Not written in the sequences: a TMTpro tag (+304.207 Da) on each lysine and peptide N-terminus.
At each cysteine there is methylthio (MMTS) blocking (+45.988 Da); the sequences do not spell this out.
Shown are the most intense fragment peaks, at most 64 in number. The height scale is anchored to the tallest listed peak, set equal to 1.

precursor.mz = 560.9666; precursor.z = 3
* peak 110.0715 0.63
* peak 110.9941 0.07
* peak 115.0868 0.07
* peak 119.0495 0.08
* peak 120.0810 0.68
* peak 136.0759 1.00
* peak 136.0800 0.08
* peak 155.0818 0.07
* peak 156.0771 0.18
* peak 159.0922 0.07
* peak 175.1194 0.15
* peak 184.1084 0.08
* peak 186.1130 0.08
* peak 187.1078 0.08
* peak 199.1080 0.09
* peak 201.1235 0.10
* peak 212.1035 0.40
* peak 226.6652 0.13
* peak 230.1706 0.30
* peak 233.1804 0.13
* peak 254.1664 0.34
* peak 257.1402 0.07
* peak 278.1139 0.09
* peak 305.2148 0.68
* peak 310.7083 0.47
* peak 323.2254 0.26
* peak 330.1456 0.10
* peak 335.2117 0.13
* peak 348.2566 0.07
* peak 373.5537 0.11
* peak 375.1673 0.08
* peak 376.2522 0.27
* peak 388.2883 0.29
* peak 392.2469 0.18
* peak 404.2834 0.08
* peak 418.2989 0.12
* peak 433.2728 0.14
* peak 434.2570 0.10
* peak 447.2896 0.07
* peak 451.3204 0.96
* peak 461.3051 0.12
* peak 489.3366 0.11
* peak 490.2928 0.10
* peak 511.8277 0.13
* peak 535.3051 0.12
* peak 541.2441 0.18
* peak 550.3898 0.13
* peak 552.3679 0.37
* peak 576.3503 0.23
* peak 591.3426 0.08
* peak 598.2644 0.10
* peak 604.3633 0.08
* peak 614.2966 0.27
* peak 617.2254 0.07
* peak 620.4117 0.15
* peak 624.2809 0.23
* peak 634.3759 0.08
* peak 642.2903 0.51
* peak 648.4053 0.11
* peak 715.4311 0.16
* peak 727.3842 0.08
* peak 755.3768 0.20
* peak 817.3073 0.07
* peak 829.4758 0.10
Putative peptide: SCTLPNYTK
Chance of being right: 0.99
Modified residues: only the fixed ones
Formula: C61[13C]14H123N13[15N]4O21S2
Share of listed intensity explained: 39%
Residues whose order the peaks leave open: none
Peak annotations: y1 +K = 451.3204; y2 +T = 552.3679; y3 +Y = 715.4311; y4 +N = 829.4758; b1 +S = 392.2469; b2 +C = 541.2441; b3 +T = 642.2903; b4 +L = 755.3768; b3-18 = 624.2809; a3 = 614.2966; a4 = 727.3842; internal-PNY = 375.1673; Y immonium = 136.0759; tag ion = 305.2148

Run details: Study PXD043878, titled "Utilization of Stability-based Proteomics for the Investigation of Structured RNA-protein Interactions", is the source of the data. The sample analysed here came from Homo sapiens. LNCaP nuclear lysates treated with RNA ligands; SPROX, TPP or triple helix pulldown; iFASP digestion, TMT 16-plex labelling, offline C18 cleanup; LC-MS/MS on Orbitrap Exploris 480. Conditions of this sample: strain: LNCaP; material: nuclear lysate. The proteins underwent trypsin digestion. Spectra were acquired by HCD fragmentation; the instrument was Orbitrap Exploris 480.